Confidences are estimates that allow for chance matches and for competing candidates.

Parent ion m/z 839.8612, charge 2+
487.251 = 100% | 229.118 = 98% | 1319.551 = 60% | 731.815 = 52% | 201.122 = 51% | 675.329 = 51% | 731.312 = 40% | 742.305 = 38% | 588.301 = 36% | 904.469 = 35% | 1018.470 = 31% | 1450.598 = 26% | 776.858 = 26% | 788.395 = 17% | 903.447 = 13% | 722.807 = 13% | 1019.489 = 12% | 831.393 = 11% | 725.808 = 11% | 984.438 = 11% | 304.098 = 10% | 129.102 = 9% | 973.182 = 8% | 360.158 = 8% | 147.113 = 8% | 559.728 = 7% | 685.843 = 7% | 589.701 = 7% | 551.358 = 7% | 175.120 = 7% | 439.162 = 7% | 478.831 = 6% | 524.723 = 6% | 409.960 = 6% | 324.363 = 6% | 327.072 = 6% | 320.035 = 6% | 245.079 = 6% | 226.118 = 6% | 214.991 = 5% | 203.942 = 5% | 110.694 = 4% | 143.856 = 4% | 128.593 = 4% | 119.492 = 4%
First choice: VEMGDEDDLSTPNEK (high)
Precursor mass error: +2.3 ppm
Backbone bonds with an ion: 8 of 14
From protein: Aspartate--tRNA ligase, cytoplasmic (DARS1, P14868)
Organism: Homo sapiens
Measured neutral mass: 1677.708 Da
Order taken from the database: V1-E2, G4-E6, D8-L9, P12-E14
Peaks accounted for: 129.102: y1-H2O; 147.113: y1; 201.122: a2; 229.118: b2; 304.098: int. MGD; 360.158: b3; 487.251: y4; 588.301: y5; 675.329: y6; 725.808: y13 2+; 903.447: y8; 1018.470: y9; 1319.551: y12; 1450.598: y13

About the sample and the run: Source species: Homo sapiens. Fragmentation mode: HCD.